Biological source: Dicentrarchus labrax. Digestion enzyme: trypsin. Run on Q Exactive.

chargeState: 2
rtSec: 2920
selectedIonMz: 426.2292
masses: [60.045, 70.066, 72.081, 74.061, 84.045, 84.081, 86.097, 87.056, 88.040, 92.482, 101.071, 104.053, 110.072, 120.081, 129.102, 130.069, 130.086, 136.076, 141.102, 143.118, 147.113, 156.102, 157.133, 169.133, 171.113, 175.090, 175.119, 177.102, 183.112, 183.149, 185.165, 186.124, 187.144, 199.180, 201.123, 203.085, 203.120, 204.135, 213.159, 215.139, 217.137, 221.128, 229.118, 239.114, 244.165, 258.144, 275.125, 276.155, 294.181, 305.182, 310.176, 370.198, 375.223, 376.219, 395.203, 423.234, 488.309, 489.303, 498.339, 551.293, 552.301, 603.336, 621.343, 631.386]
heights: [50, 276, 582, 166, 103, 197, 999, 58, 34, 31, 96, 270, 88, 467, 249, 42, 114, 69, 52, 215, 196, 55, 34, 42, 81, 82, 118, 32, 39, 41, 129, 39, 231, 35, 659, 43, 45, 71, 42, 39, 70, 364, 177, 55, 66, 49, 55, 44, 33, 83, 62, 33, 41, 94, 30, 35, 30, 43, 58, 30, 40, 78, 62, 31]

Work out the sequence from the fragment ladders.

Precursor at m/z 426.2292 and 2+, hence neutral mass 850.444 Da.

y-ion ladder, read starting at the C-terminus, from H2O plus a proton (19.018):
y1 147.113: +128.095 = K
y2 276.155: +129.042 = E
y3 375.223: +99.068 = V
y4 488.309: +113.086 = L/I
y5 603.336: +115.027 = D
The gap from the last y ion to the whole peptide (MH+) is 248.12, which corresponds to a gap, perhaps F + T

What the steps support is (248.12 Da)DLVEK; they leave the rest open. Each L may be isoleucine.

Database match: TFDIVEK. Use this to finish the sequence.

248.12 Da is TF, whose residues add up to 248.116.
Peptide mass: 850.444 Da (calculated).

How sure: 98%
Fragment ions: imm V (72.081), a1 (74.061), imm E-H2O (84.045), imm K-NH3 (84.081), imm L/I (86.097), imm D (88.040), imm F (120.081), y1-H2O (129.102), y1-NH3 (130.086), y1 (147.113), a2 (221.128), y2-H2O (258.144), y2 (276.155), y3 (375.223), y4 (488.309), y5 (603.336)